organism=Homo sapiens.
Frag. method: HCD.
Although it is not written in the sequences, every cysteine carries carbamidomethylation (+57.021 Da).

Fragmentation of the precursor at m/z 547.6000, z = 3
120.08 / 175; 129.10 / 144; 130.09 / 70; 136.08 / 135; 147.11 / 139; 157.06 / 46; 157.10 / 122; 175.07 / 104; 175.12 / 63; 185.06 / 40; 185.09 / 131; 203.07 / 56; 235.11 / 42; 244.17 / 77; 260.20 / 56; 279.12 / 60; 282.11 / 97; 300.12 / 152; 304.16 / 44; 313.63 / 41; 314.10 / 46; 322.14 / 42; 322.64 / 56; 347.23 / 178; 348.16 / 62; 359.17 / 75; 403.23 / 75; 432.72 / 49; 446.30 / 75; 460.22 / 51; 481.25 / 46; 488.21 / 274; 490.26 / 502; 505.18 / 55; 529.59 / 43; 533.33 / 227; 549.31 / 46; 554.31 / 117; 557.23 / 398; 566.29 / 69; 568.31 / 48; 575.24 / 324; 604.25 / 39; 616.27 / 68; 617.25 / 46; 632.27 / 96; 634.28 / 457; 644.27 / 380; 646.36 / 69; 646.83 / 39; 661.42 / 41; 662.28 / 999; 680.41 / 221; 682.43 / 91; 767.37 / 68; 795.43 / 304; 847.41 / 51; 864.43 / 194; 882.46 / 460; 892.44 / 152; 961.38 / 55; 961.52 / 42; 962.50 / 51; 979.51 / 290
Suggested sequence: RDSESSPSDFSVSLK, firm
PTMs: none
Explained intensity: 74%
Organism: Homo sapiens
Residues whose order the peaks leave open: R1-S3, D9-F10
Annotation: 662.28 [b_6], 490.26 [y_9++], 882.46 [y_8], 634.28 [a_6], 557.23 [b_5-H2O], 644.27 [b_6-H2O], 575.24 [b_5], 795.43 [y_7], 979.51 [y_9], 488.21 [b_4], 533.33 [y_5], 347.23 [y_3], 120.08 [Imm-F], 300.12 [internal PSD], 129.10 [y_1-H2O], 147.11 [y_1], 185.09 [internal SP], 157.10 [internal SP-CO], 175.07 [internal SS], 282.11 [internal PSD-H2O], 446.30 [y_4], 359.17 [b_3], 130.09 [y_1-NH3], 279.12 [b_5-H2O++], 203.07 [internal DS], 322.64 [b_6-H2O++], 260.20 [y_2], 460.22 [a_4], 157.06 [internal SS-H2O], 481.25 [y_9-H2O++], 235.11 [internal FS], 185.06 [internal DS-H2O]